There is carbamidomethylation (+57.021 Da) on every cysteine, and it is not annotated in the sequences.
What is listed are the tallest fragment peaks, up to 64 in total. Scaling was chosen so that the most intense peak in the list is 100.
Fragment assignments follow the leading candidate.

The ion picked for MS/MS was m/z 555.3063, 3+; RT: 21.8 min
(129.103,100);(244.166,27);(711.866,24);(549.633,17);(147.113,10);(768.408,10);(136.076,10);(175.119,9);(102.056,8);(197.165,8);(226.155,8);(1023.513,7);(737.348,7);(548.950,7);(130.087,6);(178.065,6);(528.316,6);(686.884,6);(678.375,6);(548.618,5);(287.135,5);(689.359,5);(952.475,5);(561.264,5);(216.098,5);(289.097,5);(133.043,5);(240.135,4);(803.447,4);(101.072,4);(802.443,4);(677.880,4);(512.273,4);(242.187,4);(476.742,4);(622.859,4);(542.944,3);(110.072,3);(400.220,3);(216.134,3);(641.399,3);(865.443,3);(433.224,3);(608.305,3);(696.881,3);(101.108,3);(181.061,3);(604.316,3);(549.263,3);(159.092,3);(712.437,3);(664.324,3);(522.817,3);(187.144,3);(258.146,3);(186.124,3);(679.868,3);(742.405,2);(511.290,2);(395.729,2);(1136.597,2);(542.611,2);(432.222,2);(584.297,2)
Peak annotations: 147.11 is y1 +K, 244.17 is y2 +P, 608.31 is y5 +NSY, 737.35 is y6 +E, 865.44 is y7 +K, 433.22 is y7^2, 952.48 is y8 +S, 476.74 is y8^2, 1023.51 is y9 +A, 1136.60 is y10 +L, 604.32 is y11^2 +A, 711.87 is y13^2 +SQ, 768.41 is y14^2 +I, 242.19 is b2 +KI, 528.32 is b5 +SQA, 641.40 is b6 +L, 712.44 is b7 +A, 129.10 is y1-H2O, 130.09 is y1-NH3, 226.16 is y2-H2O, 511.29 is b5-NH3, 101.11 is a1, 549.63 is precursor-NH3^3, 287.14 is int. SQA, 400.22 is int. ISQA, 101.07 is imm(Q), 102.06 is imm(E), 136.08 is imm(Y)
Rank 1: KISQALASKENSYPK, 99%
PTMs: none
Chemical formula: C73H122N20O24
Precursor mass error: +1.8 ppm
Source protein: RNA polymerase II-associated protein 3 (RPAP3, Q9H6T3)
Residues: 243-257
Organism: Homo sapiens
Residues whose order the peaks leave open: S3-Q4, N11-Y13
Probably mixed in: CQQAEKILKEQER [z=3] - 175.12 is y1, 289.10 is b2, 432.22 is y3, 561.26 is y4, 689.36 is y5, 802.44 is y6

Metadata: The sample was sourced from Homo sapiens. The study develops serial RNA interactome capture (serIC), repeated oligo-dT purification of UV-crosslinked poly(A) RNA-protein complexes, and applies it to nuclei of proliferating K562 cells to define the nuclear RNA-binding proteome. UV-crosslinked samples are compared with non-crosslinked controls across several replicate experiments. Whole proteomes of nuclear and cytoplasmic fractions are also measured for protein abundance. Sample details: strain: K562; material: cytoplasmic fraction; extract: total protein; method: nanoLC-MS/MS Q Exactive Plus, data-dependent. Proteins were proteolysed with trypsin. These are HCD spectra.